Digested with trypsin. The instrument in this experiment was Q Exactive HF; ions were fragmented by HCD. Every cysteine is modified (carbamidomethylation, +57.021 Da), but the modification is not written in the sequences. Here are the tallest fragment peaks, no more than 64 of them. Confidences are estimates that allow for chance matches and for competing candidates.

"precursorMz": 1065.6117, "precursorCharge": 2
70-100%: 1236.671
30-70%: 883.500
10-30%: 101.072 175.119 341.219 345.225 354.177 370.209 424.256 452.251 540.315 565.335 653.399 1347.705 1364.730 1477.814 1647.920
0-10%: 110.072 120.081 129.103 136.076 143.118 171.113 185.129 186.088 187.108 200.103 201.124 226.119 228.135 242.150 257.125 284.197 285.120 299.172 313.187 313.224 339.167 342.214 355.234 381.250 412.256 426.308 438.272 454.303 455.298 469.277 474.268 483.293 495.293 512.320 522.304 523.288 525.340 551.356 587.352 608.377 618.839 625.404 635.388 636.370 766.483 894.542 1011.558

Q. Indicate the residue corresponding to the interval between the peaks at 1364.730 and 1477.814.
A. The separation is 113.084, consistent with leucine or isoleucine (L/I) at residue mass 113.084.

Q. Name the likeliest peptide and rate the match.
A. {"LAQGLGIIQPQQPAQLEGIR": "99%"}

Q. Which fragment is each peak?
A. 1236.671 (y11) | 883.500 (y8) | 1477.814 (y13) | 1364.730 (y12) | 175.119 (y1) | 653.399 (b7) | 345.225 (y3) | 540.315 (b6) | 370.209 (b4) | 341.219 (internal GLGI) | 1647.920 (y15) | 101.072 (imm. Q) | 1347.705 (y12-NH3) | 354.177 (internal QPQ) | 284.197 (internal LGI) | 625.404 (a7) | 455.298 (a5) | 483.293 (b5) | 355.234 (internal IIQ) | 242.150 (internal IQ) | 523.288 (b6-NH3) | 635.388 (b7-H2O) | 412.256 (internal GIIQ) | 226.119 (internal QP) | 257.125 (internal QQ) | 299.172 (internal QGL) | 766.483 (b8) | 313.187 (b3) | 587.352 (y5) | 512.320 (a6) | 1011.558 (y9) | 474.268 (y4) | 185.129 (b2) | 143.118 (internal GL-CO) | 636.370 (b7-NH3) | 186.088 (internal QG) | 171.113 (internal GL) | 228.135 (internal GLG) | 342.214 (a4) | 618.839 (y11(2+)) | 200.103 (internal AQ) | 894.542 (b9) | 522.304 (b6-H2O)

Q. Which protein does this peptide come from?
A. Gamma-gliadin (P21292, Triticum aestivum), residues 247 to 266; number of other genes with the same peptide: 32.

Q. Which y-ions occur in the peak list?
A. y1, y3, y4, y5, y8, y9, y11, y12, y13 and y15.

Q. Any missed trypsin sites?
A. No, none.